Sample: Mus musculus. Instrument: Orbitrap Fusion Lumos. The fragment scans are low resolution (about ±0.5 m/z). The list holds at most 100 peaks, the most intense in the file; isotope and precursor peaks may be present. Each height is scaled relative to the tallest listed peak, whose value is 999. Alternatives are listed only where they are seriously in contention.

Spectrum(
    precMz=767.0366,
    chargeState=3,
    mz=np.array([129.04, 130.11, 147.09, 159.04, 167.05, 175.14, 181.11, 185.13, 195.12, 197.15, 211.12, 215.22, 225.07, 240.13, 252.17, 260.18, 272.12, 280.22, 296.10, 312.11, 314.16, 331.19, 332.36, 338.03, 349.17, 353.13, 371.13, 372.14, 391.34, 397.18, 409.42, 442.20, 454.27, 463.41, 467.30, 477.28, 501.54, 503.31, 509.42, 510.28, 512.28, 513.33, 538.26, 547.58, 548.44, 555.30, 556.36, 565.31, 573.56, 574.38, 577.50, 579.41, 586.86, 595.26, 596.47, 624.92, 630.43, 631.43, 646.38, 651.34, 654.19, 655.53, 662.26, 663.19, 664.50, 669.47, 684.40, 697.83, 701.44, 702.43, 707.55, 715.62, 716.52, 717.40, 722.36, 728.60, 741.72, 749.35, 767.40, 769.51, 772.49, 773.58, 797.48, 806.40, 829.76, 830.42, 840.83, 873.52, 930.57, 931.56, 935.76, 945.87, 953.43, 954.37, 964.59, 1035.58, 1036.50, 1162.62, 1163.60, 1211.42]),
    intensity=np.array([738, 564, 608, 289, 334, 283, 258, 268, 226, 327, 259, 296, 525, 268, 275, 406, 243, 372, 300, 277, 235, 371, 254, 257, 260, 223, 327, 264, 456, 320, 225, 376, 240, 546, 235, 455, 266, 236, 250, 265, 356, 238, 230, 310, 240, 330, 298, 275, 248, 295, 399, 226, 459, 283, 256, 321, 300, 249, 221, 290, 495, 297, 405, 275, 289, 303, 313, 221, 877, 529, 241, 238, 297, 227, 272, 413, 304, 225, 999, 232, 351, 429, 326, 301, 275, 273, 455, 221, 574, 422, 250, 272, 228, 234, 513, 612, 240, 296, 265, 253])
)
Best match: ELS(ph)PLSHSTLSHGTAPGSEALK, probability 95%
Theoretical neutral mass: 2298.0893 Da; Precursor mass error: -0.6 ppm; Share of listed intensity explained: 19%; Backbone bonds with an ion: 12 of 21; Residues whose order the peaks leave open: E1-S3, P4-L5, S8-L10, S11-H12, P16-E19
Fragment assignments:
- 147.09: y1
- 215.22: a2
- 260.18: y2
- 314.16: y3-NH3
- 331.19: y3
- 573.56: b10++
- 701.44: y7
- 707.55: b6
- 715.62: b14-H3PO4++
- 728.60: y15++
- 772.49: y8
- 840.83: y17++
- 873.52: y9
- 930.57: y10
- 931.56: y10 iso1
- 945.87: y19++